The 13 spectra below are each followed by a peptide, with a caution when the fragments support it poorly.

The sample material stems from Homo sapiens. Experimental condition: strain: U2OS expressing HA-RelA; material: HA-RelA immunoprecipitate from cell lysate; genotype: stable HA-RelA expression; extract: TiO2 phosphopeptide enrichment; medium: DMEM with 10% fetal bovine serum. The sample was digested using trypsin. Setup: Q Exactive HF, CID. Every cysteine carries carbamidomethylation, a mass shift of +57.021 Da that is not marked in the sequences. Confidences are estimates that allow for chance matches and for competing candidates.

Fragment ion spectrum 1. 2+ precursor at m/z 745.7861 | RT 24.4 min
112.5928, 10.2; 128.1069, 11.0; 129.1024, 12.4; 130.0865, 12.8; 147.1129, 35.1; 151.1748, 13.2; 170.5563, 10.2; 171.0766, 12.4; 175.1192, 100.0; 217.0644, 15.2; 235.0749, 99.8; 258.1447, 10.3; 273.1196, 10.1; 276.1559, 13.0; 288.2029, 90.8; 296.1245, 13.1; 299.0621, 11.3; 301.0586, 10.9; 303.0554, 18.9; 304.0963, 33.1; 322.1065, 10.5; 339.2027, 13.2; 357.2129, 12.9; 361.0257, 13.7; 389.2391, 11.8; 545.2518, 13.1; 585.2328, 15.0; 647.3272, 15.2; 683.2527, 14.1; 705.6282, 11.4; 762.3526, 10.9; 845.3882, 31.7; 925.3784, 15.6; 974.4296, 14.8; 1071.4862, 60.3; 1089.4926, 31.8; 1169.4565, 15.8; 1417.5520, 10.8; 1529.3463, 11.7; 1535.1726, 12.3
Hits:
1. M(+15.99)SSPET(+79.97)DEEIEK	99%
Modifications: oxidation on M1 and phosphorylation on T6; Elemental formula: C56H92N13O30PS; Calculated monoisotopic mass: 1489.5531 Da; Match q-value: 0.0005
Fragment assignments:
129.1024 → y1-H2O
130.0865 → y1-NH3
147.1129 → y1
171.0766 → b2-CH4SO
217.0644 → b2-H2O
235.0749 → b2
258.1447 → y2-H2O
276.1559 → y2
304.0963 → b3-H2O
322.1065 → b3
389.2391 → y3
585.2328 → y9²⁺
647.3272 → y5
762.3526 → y6
845.3882 → y7-H3PO4
974.4296 → y8-H3PO4
1071.4862 → y9-H3PO4
1169.4565 → y9

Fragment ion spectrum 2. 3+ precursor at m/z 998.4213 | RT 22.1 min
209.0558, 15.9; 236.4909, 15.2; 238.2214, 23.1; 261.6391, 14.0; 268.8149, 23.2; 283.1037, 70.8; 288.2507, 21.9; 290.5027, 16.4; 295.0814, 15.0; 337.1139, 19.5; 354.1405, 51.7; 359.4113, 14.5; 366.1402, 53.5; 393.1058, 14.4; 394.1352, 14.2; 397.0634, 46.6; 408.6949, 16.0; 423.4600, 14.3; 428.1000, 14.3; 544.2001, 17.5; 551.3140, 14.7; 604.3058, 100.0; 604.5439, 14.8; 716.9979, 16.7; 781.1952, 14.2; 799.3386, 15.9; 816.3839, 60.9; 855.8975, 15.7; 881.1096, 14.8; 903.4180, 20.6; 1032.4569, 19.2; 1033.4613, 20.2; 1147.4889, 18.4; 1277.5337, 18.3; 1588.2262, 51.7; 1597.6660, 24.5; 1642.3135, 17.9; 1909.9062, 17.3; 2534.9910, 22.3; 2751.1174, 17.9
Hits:
1. (-17.03)-QNGAGEDNQQENKPSHEDESPDGAVSDR	90%
Modifications: cyclisation to pyroglutamate on the N-terminus; Elemental formula: C117H177N39O54; Calculated monoisotopic mass: 2992.2303 Da; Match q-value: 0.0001
Fragment assignments:
209.0558 → b2-NH3
283.1037 → b3
337.1139 → b4-NH3
354.1405 → b4
394.1352 → b5-NH3
408.6949 → y8²⁺
604.3058 → y6
799.3386 → y15²⁺
816.3839 → y8
903.4180 → y9
1032.4569 → y10
1033.4613 → y10 M+1
1147.4889 → y11
1597.6660 → y15
2751.1174 → y26-NH3

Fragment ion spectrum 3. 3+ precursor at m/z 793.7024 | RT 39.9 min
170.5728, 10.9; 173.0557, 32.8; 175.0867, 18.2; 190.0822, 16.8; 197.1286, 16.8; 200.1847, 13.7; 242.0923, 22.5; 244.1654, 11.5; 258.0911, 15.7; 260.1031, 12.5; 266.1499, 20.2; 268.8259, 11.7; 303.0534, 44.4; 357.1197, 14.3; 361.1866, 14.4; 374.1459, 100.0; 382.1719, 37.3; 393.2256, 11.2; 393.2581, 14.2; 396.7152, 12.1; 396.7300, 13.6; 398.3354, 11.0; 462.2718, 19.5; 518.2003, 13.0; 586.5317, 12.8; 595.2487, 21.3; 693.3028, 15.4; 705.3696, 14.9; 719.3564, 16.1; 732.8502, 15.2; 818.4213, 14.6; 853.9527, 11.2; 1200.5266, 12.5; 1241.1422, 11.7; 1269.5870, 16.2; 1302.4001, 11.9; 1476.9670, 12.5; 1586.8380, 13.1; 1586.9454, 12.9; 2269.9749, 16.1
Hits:
1. VPPAPVPCPPPS(+79.97)PGPSAVPSS(+79.97)PK	55%
2. VPPAPVPCPPPSPGPS(+79.97)AVPSS(+79.97)PK	15%
3. VPPAPVPCPPPS(+79.97)PGPSAVPS(+79.97)SPK	15%
Too few site-determining ions to place the modification firmly.
Fragment assignments (top candidate):
197.1286 → b2
244.1654 → y2
462.2718 → b5
595.2487 → y5
818.4213 → b8
1269.5870 → y13-H3PO4

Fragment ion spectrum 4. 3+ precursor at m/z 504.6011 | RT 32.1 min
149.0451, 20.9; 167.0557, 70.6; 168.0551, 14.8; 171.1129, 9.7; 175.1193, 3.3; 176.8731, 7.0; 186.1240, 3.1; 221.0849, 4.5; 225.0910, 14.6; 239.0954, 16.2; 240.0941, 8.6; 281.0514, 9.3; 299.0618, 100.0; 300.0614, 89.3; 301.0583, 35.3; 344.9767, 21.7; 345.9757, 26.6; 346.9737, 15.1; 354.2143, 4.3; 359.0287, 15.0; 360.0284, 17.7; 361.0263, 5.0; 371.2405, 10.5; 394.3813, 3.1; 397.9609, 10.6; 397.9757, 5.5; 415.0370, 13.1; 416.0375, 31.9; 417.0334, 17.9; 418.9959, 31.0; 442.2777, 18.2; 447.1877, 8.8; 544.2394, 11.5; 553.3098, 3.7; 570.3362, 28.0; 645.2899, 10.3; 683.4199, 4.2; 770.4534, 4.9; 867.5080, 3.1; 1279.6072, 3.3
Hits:
1. TPPYADPSLQAPVR	90%
Modifications: none; Elemental formula: C68H106N18O21; Calculated monoisotopic mass: 1510.7780 Da; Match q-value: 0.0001
Fragment assignments:
171.1129 → a2
175.1193 → y1
186.1240 → y3²⁺
354.2143 → y3-NH3
371.2405 → y3
442.2777 → y4
553.3098 → y5-NH3
570.3362 → y5
645.2899 → b6
683.4199 → y6
770.4534 → y7
867.5080 → y8

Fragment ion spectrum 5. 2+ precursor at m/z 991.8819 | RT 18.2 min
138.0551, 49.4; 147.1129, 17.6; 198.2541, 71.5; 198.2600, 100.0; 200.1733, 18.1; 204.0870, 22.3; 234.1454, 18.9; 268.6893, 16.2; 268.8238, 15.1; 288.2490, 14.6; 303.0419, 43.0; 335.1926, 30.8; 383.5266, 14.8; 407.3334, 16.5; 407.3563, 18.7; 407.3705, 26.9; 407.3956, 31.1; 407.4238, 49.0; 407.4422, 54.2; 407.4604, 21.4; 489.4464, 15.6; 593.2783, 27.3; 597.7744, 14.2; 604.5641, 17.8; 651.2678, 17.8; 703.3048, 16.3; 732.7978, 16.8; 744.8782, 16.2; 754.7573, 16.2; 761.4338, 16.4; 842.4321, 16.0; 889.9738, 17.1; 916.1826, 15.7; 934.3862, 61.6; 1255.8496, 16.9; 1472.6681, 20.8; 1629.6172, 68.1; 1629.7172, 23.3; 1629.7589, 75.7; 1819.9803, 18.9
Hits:
1. VTSDYHS(+79.97)GSSSSDEETSK	40%
2. VTSDYHSGSSS(+79.97)SDEETSK	20%
3. VTSDYHSGSSSS(+79.97)DEETSK	10%
4. VTSDYHSGSS(+79.97)SSDEETSK	10%
Too few site-determining ions to place the modification firmly.
Fragment assignments (top candidate):
147.1129 → y1
234.1454 → y2
335.1926 → y3
593.2783 → y5
703.3048 → b6

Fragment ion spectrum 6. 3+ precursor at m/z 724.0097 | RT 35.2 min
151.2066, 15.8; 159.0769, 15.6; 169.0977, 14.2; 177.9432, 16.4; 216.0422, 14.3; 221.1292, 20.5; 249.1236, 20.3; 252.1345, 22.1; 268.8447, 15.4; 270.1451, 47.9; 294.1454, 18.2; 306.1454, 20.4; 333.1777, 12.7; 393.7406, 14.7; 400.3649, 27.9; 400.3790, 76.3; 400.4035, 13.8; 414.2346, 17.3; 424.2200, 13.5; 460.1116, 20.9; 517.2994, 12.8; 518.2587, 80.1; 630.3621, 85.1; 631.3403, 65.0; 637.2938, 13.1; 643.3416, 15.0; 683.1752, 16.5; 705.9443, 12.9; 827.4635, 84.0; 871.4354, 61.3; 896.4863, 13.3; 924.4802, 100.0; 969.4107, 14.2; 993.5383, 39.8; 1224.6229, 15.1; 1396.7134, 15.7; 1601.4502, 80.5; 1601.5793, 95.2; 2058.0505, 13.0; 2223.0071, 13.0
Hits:
1. SAFTPATATGSSPS(+79.97)PVLGQGEK	85%
Modifications: phosphorylation on S14; Elemental formula: C90H145N24O36P; Calculated monoisotopic mass: 2168.9991 Da
Fragment assignments:
159.0769 → b2
252.1345 → TPA-H2O internal
270.1451 → TPA internal
306.1454 → b3
333.1777 → y3
414.2346 → y8²⁺
518.2587 → y5
631.3403 → y6
827.4635 → y8
896.4863 → y9-H3PO4
993.5383 → y10-H3PO4
1224.6229 → y13-H3PO4
1396.7134 → y15-H3PO4

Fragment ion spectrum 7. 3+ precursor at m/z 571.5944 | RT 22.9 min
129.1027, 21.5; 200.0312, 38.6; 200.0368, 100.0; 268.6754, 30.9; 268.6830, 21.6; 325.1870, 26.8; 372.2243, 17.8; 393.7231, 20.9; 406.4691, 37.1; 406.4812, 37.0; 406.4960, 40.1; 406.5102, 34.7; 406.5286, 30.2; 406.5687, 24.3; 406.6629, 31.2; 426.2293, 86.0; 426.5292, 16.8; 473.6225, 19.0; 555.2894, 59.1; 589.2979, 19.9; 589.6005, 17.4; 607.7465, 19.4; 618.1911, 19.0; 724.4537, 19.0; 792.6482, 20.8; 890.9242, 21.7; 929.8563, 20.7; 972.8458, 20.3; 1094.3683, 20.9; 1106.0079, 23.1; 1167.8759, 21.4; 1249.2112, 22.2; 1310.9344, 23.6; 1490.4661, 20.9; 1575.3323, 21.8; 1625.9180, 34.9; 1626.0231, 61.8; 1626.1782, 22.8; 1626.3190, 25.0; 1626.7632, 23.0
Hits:
1. TPVQYSQQQNS(+79.97)PQK	90%
Modifications: phosphorylation on S11; Elemental formula: C69H110N21O28P; Calculated monoisotopic mass: 1711.7567 Da
Fragment assignments:
129.1027 → y1-H2O
372.2243 → y3
426.2293 → b4
555.2894 → y5-H3PO4
589.2979 → b5

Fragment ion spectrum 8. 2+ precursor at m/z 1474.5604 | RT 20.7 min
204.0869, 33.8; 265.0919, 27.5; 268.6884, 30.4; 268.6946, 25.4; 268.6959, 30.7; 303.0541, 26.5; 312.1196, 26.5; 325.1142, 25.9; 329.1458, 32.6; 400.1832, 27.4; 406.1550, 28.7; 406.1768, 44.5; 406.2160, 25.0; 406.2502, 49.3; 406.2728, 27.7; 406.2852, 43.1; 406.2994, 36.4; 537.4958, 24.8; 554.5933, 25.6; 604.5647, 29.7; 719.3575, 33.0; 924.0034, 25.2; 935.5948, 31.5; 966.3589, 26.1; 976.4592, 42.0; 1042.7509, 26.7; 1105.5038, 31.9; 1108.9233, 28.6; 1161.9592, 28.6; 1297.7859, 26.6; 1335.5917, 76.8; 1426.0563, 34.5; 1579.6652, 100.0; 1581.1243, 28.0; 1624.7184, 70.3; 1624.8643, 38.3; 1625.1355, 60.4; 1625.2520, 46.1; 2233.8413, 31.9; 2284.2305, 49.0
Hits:
1. AQEAEAQS(+79.97)EDDDEDTEEEQGEEKEK	90%
Modifications: phosphorylation on S8; Elemental formula: C111H171N30O62P; Calculated monoisotopic mass: 2947.0888 Da; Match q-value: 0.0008
Fragment assignments:
312.1196 → b3-NH3
329.1458 → b3
400.1832 → b4
719.3575 → y6
976.4592 → y8
1105.5038 → y9
1335.5917 → y11
1579.6652 → y13

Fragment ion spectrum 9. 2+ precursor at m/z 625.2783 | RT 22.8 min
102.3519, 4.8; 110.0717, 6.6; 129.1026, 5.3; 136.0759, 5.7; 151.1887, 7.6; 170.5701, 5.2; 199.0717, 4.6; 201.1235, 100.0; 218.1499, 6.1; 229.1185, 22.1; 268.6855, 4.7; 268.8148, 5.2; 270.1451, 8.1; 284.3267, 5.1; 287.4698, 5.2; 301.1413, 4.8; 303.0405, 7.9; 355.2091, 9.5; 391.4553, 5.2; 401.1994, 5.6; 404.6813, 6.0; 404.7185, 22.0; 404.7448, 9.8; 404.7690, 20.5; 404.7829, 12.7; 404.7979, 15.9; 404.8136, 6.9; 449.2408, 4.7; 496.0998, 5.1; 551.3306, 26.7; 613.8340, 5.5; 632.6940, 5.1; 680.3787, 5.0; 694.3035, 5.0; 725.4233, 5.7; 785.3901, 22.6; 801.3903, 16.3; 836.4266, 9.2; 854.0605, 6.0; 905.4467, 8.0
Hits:
1. DLSS(+79.97)SEPVHAK	50%
2. DLSSS(+79.97)EPVHAK	40%
3. DLS(+79.97)SSEPVHAK	10%
Too few site-determining ions to place the modification firmly.
Fragment assignments (top candidate):
110.0717 → immonium H
129.1026 → y1-H2O
201.1235 → a2
218.1499 → y2
229.1185 → b2
355.2091 → y3
551.3306 → y5
680.3787 → y6
836.4266 → y8-H3PO4

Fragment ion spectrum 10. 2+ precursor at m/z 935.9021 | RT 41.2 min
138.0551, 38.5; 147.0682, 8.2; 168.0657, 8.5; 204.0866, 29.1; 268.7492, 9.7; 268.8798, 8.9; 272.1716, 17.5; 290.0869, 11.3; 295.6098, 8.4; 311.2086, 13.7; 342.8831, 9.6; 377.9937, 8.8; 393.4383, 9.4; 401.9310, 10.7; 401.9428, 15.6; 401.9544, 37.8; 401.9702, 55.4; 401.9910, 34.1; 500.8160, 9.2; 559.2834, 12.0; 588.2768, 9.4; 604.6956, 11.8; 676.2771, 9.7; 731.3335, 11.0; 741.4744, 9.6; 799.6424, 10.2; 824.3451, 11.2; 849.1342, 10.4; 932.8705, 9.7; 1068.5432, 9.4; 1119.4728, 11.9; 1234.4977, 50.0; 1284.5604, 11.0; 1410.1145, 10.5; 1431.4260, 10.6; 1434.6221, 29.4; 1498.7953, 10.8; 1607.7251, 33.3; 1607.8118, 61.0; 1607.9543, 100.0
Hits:
1. LGS(+79.97)VSLDLCDGDTGEPR	85%
Modifications: phosphorylation on S3; Elemental formula: C72H120N21O33PS; Calculated monoisotopic mass: 1869.7816 Da; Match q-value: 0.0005
Fragment assignments:
272.1716 → y2
559.2834 → y5
731.3335 → y7
1119.4728 → y10
1234.4977 → y11
1434.6221 → y13

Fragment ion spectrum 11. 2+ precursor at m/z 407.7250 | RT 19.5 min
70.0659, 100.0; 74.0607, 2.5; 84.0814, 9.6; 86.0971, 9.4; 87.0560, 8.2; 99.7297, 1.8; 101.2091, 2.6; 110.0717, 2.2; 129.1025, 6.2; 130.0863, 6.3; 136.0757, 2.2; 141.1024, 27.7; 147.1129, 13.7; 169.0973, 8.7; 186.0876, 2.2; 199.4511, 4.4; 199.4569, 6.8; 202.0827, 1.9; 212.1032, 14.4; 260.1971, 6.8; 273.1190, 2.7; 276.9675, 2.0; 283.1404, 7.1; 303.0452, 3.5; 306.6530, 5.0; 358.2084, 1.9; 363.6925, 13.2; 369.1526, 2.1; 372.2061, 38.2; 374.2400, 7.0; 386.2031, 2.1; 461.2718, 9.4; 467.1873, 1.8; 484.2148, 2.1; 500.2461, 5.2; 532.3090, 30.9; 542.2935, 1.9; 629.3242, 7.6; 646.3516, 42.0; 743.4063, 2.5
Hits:
1. APNASNLK	99%
Modifications: none; Elemental formula: C34H59N11O12; Calculated monoisotopic mass: 813.4345 Da; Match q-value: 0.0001
Fragment assignments:
70.0659 → immonium P
84.0814 → immonium K-NH3
86.0971 → immonium L/I
87.0560 → immonium N
129.1025 → y1-H2O
130.0863 → y1-NH3
141.1024 → a2
147.1129 → y1
169.0973 → b2
186.0876 → NA internal
202.0827 → SN internal
212.1032 → PN internal
260.1971 → y2
273.1190 → NAS internal
283.1404 → b3
363.6925 → y7-NH3²⁺
372.2061 → y7²⁺
374.2400 → y3
386.2031 → ASNL internal
461.2718 → y4
484.2148 → PNASN internal
532.3090 → y5
629.3242 → y6-NH3
646.3516 → y6
743.4063 → y7

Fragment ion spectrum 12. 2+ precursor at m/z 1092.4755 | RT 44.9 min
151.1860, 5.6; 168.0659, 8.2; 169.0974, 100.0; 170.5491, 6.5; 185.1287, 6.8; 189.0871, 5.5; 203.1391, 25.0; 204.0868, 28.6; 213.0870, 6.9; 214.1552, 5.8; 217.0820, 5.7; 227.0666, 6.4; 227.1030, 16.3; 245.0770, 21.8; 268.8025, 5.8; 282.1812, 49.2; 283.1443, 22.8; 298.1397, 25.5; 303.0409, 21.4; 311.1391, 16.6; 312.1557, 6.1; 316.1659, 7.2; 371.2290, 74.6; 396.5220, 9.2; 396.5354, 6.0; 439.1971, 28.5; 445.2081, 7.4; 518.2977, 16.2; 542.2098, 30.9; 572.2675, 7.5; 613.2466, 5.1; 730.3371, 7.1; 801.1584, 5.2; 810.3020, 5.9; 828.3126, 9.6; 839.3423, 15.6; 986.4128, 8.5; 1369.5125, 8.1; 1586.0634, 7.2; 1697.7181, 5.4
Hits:
1. TDKSS(+79.97)ASAPDVDDPEAFPALA	35%
2. TDKS(+79.97)SASAPDVDDPEAFPALA	30%
3. TDKSSAS(+79.97)APDVDDPEAFPALA	20%
Too few site-determining ions to place the modification firmly.
Fragment assignments (top candidate):
185.1287 → y2-H2O
189.0871 → a2
203.1391 → y2
217.0820 → b2
282.1812 → PAL internal
298.1397 → PEA internal
312.1557 → PDV internal
316.1659 → AFP internal
371.2290 → y4
445.2081 → PEAF internal
518.2977 → y5
542.2098 → PDVDD internal
572.2675 → b6-H3PO4
730.3371 → b8-H3PO4
810.3020 → b8-H2O
828.3126 → b8
1369.5125 → b13

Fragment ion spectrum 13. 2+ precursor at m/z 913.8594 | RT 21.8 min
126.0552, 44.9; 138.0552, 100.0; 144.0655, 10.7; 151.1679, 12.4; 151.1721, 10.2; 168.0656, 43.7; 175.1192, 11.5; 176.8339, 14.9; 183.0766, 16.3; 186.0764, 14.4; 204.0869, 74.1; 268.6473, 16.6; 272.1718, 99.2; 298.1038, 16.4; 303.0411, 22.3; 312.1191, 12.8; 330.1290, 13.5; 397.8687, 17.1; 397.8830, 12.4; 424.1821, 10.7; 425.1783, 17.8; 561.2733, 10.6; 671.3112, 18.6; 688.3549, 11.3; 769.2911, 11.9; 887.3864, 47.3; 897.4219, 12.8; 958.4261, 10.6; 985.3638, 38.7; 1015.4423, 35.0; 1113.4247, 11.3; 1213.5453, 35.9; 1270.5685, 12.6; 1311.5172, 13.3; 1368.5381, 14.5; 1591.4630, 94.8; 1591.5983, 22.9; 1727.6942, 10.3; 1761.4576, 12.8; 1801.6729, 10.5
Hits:
1. EAEEGPTGASESQDS(+79.97)PR	95%
Modifications: phosphorylation on S15; Elemental formula: C68H108N21O36P; Calculated monoisotopic mass: 1825.7003 Da
Fragment assignments:
175.1192 → y1
183.0766 → b2-H2O
272.1718 → y2
312.1191 → b3-H2O
330.1290 → b3
671.3112 → y6-H3PO4
769.2911 → y6
887.3864 → y8-H3PO4
958.4261 → y9-H3PO4
985.3638 → y8
1015.4423 → y10-H3PO4
1113.4247 → y10
1213.5453 → y12-H3PO4
1270.5685 → y13-H3PO4
1311.5172 → y12
1368.5381 → y13